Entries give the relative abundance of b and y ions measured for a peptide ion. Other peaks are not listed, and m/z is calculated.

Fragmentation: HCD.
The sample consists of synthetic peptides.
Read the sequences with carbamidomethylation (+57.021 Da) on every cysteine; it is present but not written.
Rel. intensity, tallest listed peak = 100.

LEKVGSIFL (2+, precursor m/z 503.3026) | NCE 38
132.102 (rel. 96) y1
243.134 (rel. 25) b2
279.170 (rel. 100) y2
371.229 (rel. 18) b3
470.297 (rel. 29) b4
527.319 (rel. 11) b5
536.308 (rel. 7) y5
614.351 (rel. 43) b6
635.376 (rel. 3) y6
727.435 (rel. 39) b7
763.471 (rel. 21) y7
874.503 (rel. 5) b8
892.514 (rel. 7) y8

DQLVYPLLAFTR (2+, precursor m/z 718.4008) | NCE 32
175.119 (rel. 3) y1
244.093 (rel. 89) b2
276.167 (rel. 2) y2
357.177 (rel. 63) b3
409.250 (rel. 4) y7(2+)
423.235 (rel. 2) y3
456.245 (rel. 13) b4
490.782 (rel. 3) y8(2+)
494.272 (rel. 4) y4
607.356 (rel. 4) y5
619.309 (rel. 1) b5
720.440 (rel. 3) y6
817.493 (rel. 79) y7
980.556 (rel. 100) y8
1079.625 (rel. 41) y9
1192.709 (rel. 18) y10

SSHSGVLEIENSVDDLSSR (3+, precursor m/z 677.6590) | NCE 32
175.119 (rel. 7) y1
262.151 (rel. 7) y2
312.130 (rel. 7) b3
334.672 (rel. 2) b7(2+)
349.183 (rel. 18) y3
399.193 (rel. 6) b8(2+)
455.735 (rel. 4) b9(2+)
456.184 (rel. 7) b5
462.267 (rel. 33) y4
520.256 (rel. 3) b10(2+)
555.252 (rel. 36) b6
577.294 (rel. 34) y5
620.794 (rel. 5) b12(2+)
668.336 (rel. 29) b7
692.321 (rel. 100) y6
791.389 (rel. 41) y7
797.379 (rel. 87) b8
860.423 (rel. 4) y16(2+)
878.421 (rel. 33) y8
910.463 (rel. 27) b9
992.464 (rel. 41) y9
1039.505 (rel. 15) b10
1121.507 (rel. 17) y10
1153.548 (rel. 2) b11
1234.591 (rel. 2) y11
1240.580 (rel. 2) b12

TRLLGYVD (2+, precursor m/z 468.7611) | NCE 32
134.045 (rel. 19) y1
233.113 (rel. 13) y2
258.156 (rel. 3) b2
371.240 (rel. 2) b3
484.324 (rel. 5) b4
541.346 (rel. 26) b5
704.409 (rel. 100) b6
803.477 (rel. 12) b7

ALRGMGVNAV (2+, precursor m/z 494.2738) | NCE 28
118.086 (rel. 22) y1
185.128 (rel. 3) b2
189.123 (rel. 30) y2
303.166 (rel. 7) y3
341.230 (rel. 5) b3
343.194 (rel. 5) b7(2+)
400.216 (rel. 49) b8(2+)
435.734 (rel. 32) b9(2+)
529.292 (rel. 15) b5
586.313 (rel. 25) b6
685.381 (rel. 78) b7
799.424 (rel. 100) b8
803.419 (rel. 4) y8
870.461 (rel. 41) b9

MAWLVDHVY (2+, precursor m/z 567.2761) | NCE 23
182.081 (rel. 54) y1
203.085 (rel. 60) b2
281.150 (rel. 6) y2
389.164 (rel. 70) b3
418.208 (rel. 7) y3
427.205 (rel. 7) b7(2+)
466.237 (rel. 100) y7(2+)
476.739 (rel. 21) b8(2+)
501.756 (rel. 6) y8(2+)
502.248 (rel. 33) b4
533.235 (rel. 33) y4
601.317 (rel. 11) b5
632.304 (rel. 88) y5
716.344 (rel. 2) b6
745.388 (rel. 75) y6
853.403 (rel. 9) b7
931.467 (rel. 88) y7
952.471 (rel. 45) b8
1002.504 (rel. 29) y8